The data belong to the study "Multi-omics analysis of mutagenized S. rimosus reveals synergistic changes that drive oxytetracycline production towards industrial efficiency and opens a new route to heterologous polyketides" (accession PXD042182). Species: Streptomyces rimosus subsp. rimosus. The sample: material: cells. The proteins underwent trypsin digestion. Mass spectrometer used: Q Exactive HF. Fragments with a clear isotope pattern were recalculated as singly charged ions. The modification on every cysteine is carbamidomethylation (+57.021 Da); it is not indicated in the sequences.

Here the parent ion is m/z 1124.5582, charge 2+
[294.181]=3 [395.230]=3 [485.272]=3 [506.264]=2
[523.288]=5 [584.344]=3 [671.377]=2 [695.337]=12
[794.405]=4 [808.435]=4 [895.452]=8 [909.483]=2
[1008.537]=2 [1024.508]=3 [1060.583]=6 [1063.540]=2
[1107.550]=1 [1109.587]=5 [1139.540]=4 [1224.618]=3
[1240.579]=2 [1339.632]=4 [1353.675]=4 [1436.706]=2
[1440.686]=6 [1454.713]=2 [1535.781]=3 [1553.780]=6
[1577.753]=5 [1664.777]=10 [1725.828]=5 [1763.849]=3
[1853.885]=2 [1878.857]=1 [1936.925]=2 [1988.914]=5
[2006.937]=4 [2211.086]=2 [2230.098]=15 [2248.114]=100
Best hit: LKQDVSHTDDTITVGDQTFK (confidence 0.99)
Mods: none | Formula: C96H154N26O36 | Theoretical neutral mass: 2247.1019 Da | Mass error: -0.0 ppm | Intensity explained: 90% | Cleavages seen: 16 of 19 | Measured neutral mass: 2247.102 Da
Peak assignments:
precursor 2248.114
y6 695.337
y15 1664.777
y8 895.452
y13 1440.686
b14 1553.780
y18-H2O 1988.914
y10 1109.587
y14 1577.753
b16 1725.828
y4 523.288
b12 1353.675
b10 1139.540
b7 808.435
y18 2006.937
y12 1339.632
y7 794.405
y3 395.230
y16 1763.849
b9 1024.508
y11 1224.618
y2 294.181
b4 485.272
b5 584.344
b14-H2O 1535.781
b13 1454.713
y4-NH3 506.264
y9 1008.537
b18-H2O 1936.925
b6 671.377
b11 1240.579
b17 1853.885
b13-H2O 1436.706
b8 909.483
y17 1878.857